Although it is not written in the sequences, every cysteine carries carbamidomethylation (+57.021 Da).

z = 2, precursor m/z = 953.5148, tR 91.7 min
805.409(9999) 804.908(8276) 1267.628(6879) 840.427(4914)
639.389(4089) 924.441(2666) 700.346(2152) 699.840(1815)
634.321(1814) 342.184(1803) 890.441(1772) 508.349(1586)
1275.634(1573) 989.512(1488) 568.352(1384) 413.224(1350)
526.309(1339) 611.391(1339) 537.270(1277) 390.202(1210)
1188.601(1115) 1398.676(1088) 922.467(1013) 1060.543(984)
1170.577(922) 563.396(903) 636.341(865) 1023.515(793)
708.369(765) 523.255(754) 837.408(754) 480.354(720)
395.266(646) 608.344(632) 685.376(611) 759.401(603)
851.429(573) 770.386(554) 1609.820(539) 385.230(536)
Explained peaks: none made
Sequence: unidentified

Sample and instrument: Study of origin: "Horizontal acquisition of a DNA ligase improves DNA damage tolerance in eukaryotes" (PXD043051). Sample source (organism): Adineta vaga. Experimental condition: material: whole animal soluble protein extract. The sample was digested using trypsin. These spectra were measured on timsTOF Pro.